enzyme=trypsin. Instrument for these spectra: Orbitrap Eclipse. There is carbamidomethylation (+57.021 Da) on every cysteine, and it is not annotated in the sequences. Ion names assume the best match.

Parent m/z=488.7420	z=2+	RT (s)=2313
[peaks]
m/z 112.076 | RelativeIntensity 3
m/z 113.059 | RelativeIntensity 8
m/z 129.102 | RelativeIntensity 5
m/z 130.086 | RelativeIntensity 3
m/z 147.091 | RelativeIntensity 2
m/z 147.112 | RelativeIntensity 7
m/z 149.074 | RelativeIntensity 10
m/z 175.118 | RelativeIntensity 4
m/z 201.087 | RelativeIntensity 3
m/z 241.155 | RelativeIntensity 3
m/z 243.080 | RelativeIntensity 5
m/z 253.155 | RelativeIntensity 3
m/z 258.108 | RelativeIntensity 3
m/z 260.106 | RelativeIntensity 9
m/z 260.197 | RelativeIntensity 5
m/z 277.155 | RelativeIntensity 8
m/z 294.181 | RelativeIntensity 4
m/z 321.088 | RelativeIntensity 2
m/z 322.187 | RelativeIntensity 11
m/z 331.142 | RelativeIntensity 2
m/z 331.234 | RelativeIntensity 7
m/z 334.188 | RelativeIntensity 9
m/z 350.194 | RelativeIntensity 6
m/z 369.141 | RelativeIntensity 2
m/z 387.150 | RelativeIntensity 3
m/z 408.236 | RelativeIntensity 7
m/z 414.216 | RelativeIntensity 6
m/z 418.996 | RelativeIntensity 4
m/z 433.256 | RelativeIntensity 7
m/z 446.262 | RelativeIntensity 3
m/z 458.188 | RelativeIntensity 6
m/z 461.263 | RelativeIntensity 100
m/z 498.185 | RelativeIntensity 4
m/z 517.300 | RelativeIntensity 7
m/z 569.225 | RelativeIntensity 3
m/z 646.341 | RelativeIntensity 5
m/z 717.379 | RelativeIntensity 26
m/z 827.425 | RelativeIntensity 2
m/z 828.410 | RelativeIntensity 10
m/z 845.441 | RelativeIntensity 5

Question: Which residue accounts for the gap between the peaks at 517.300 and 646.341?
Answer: Gap: 129.041 | Match: glutamate (E) | Residue mass: 129.043

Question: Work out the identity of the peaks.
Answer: y1 +K 147.112; y2 +L 260.197; y3 +A 331.234; y4 +D 446.262; y5 +A 517.300; y6 +E 646.341; y7 +A 717.379; y8 +Q 845.441; b2 +MQ 260.106; b3 +A 331.142; y1-H2O 129.102; y1-NH3 130.086; y8-H2O 827.425; y8-NH3 828.410; y8-H2O++ 414.216; b2-NH3 243.080; ADA internal 258.108; AEAD internal 387.150

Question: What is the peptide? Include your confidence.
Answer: MQAEADALK [firm, 99%]